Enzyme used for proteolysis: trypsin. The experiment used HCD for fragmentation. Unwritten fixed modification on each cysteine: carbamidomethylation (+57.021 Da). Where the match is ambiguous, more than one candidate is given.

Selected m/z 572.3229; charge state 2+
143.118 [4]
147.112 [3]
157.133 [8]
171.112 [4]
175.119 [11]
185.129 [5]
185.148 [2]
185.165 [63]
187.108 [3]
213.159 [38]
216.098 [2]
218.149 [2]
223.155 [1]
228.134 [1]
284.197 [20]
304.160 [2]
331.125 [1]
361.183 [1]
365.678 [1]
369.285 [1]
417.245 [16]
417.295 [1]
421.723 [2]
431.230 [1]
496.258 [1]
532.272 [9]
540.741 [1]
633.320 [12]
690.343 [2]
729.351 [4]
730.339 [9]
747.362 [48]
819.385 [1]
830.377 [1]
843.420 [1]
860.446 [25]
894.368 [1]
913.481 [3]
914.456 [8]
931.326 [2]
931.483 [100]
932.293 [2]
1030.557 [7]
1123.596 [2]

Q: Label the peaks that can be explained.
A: {"y8": 931.483, "a2": 185.165, "y6": 747.362, "b2": 213.159, "y7": 860.446, "b3": 284.197, "y3": 417.245, "y5": 633.320, "y1": 175.119, "y4": 532.272, "y6-NH3": 730.339, "internal AL-CO": 157.133, "y8-NH3": 914.456, "y9": 1030.557, "internal AL": 185.129, "y6-H2O": 729.351, "internal VA": 171.112, "internal VA-CO": 143.118, "y8-H2O": 913.481, "internal NT": 216.098, "y2": 304.160, "y7-H2O++": 421.723, "y7-NH3": 843.420, "internal LN": 228.134, "internal NTD": 331.125}

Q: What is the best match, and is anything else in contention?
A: LVALNTDIER
How sure: near certain, 99%

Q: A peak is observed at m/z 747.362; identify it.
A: It is y6 at m/z 747.362: the last 6 residues (NTDIER), charge 1+.

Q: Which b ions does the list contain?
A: b2 and b3.

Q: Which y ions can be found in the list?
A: y1, y2, y3, y4, y5, y6, y7, y8 and y9.